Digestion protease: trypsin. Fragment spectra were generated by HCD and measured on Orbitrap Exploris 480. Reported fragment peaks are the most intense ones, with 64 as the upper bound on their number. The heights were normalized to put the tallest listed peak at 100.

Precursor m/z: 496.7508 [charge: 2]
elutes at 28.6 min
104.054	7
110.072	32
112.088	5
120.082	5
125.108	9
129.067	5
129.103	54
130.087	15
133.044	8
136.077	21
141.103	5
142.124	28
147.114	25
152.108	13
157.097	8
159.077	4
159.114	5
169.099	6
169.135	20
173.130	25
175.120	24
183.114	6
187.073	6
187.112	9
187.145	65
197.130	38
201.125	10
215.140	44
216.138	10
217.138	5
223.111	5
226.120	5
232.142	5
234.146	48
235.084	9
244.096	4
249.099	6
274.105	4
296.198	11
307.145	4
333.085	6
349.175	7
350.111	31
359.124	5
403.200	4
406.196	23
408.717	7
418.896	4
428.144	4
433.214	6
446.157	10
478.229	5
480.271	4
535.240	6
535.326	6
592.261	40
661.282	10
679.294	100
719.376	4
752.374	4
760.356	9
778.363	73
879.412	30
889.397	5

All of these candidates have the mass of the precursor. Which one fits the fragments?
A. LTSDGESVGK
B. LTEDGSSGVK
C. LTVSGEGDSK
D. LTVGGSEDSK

Choice C (LTVSGEGDSK). A count of matched b and y ions gives 4 for A, 4 for B, 10 for C and 7 for D.

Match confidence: 99%
Fragment assignments:
129.103 → y1-H2O
130.087 → y1-NH3
147.114 → y1
159.077 → internal GE-CO
173.130 → internal TV-CO
183.114 → internal TV-H2O
187.073 → internal GE
187.145 → a2
197.130 → b2-H2O
201.125 → internal TV
215.140 → b2
216.138 → y2-H2O
234.146 → y2
244.096 → internal GEG
274.105 → internal SGE
296.198 → b3-H2O
349.175 → y3
359.124 → internal GEGD
406.196 → y4
535.240 → y5
592.261 → y6
661.282 → y7-H2O
679.294 → y7
760.356 → y8-H2O
778.363 → y8
879.412 → y9